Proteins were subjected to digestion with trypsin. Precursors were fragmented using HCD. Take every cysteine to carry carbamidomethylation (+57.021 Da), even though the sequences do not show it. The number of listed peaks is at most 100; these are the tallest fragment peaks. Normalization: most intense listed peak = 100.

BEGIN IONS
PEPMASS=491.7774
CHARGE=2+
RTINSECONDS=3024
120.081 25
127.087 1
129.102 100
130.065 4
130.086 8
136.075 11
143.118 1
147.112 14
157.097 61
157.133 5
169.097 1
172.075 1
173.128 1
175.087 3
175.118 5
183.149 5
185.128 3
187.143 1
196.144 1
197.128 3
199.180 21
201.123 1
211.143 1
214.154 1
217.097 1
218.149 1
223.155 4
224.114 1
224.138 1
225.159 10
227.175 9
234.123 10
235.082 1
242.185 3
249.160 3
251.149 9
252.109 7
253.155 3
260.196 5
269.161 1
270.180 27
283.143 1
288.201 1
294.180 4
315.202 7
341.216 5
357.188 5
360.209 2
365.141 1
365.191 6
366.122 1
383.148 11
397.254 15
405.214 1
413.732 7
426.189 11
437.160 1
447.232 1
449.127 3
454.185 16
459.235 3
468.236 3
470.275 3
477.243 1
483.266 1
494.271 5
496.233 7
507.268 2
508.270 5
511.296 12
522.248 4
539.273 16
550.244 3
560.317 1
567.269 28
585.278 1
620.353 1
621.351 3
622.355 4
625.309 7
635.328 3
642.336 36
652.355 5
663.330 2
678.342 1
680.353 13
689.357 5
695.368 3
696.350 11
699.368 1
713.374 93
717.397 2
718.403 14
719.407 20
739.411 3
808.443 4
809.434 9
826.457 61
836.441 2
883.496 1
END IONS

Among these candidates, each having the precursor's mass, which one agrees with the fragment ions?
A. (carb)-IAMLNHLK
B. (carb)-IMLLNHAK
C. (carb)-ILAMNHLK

C.

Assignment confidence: secure, 99%
What each peak is:
* 147.11 = y1
* 260.20 = y2
* 397.25 = y3
* 511.30 = y4
* 642.34 = y5
* 713.37 = y6
* 357.19 = y6++
* 826.46 = y7
* 413.73 = y7++
* 157.10 = b1
* 270.18 = b2
* 341.22 = b3
* 836.44 = b7
* 130.09 = y1-NH3
* 494.27 = y4-NH3
* 625.31 = y5-NH3
* 696.35 = y6-NH3
* 809.43 = y7-NH3
* 129.10 = a1
* 242.19 = a2
* 808.44 = a7
* 483.27 = precursor-NH3++
* 157.13 = internal LA-CO
* 185.13 = internal LA
* 223.16 = internal HL-CO
* 224.11 = internal NH-CO
* 251.15 = internal HL
* 252.11 = internal NH
* 365.19 = internal NHL
* 383.15 = internal MNH
* 454.19 = internal AMNH
* 496.23 = internal MNHL